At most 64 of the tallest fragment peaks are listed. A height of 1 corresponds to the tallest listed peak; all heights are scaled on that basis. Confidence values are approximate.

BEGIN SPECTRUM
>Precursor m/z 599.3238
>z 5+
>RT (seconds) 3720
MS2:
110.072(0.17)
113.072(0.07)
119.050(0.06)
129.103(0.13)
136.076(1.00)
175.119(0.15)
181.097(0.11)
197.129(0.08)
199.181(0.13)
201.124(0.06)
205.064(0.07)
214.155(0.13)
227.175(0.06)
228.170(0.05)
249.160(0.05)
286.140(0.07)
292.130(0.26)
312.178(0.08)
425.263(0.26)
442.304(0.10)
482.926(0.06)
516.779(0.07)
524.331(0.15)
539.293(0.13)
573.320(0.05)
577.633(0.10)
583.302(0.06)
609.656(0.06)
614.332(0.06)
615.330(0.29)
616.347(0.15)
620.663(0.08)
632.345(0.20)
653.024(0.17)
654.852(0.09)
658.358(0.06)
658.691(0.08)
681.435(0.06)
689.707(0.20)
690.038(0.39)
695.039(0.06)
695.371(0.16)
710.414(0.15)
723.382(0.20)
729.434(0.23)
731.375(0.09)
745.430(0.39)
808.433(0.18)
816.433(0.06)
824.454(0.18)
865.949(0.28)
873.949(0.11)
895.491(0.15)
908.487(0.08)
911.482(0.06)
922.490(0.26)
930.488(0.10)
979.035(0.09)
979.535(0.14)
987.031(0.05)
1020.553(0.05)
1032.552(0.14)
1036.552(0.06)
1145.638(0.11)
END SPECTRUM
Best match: GM(+15.99)VKSLLYQILDGIHYLHANWVLHR
ID confidence: secure
Not ruled out: nothing close
Mods: oxidation on M2; Calculated mass: 2991.5905 Da; Error: -2.6 ppm; Bond coverage: 19 of 24; Source protein: Cyclin-dependent kinase 8 (CDK8, P49336); Position in protein: 126-150; Organism: Homo sapiens; Order taken from the database: G1-M2, V3-L6, G13-I14
Matched peaks: imm H 110.072; imm Y 136.076; y1 175.119; int. LL-28 199.181; int. SL 201.124; b2 205.064; int. LL 227.175; int. VK 228.170; int. LDG 286.140; int. YQ 292.130; y2 312.178; y3 425.263; int. KSLL 442.304; y8^2+ 516.779; y4 524.331; y13^3+ 539.293; y9^2+ 573.320; y14^3+ 577.633; b6-18 614.332; y15^3+ 615.330; b6 632.345; y16^3+ 653.024; y10^2+ 654.852; b7-64 681.435; y5 710.414; y11^2+ 723.382; b7 745.430; y13^2+ 808.433; y6 824.454; y14^2+ 865.949; y7 895.491; b8 908.487; y15^2+ 922.490; y16^2+ 979.035; y16^2+ 13C 979.535; y8 1032.552; b9 1036.552; y9 1145.638

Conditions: The sample originates from Homo sapiens. Digestion protease: trypsin. The technique used to fragment the peptides was HCD.